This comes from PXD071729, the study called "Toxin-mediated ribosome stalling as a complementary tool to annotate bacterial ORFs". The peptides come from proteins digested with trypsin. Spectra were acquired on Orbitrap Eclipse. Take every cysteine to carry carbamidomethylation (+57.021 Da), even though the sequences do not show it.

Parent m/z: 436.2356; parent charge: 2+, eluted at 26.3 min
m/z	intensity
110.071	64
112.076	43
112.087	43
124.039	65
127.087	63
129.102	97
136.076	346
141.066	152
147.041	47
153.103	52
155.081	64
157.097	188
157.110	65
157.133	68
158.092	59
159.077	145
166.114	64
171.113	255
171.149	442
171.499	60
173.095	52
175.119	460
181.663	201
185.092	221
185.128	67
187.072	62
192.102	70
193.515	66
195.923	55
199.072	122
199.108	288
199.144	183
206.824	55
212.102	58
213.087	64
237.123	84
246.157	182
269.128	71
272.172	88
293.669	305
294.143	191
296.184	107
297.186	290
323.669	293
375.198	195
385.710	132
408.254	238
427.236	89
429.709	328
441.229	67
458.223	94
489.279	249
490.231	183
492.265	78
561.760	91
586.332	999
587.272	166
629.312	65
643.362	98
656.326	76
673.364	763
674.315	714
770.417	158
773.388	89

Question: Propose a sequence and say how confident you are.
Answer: TPSPNTVR, probability 0.99

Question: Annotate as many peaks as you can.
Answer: {"imm(R-NH3)": 112.087, "y1-H2O": 157.110, "y1-NH3": 158.092, "a2": 171.113, "y1": 175.119, "b2": 199.108, "y5²⁺": 293.669, "y7²⁺": 385.710, "y4": 489.279, "y5": 586.332, "y6": 673.364, "y7": 770.417}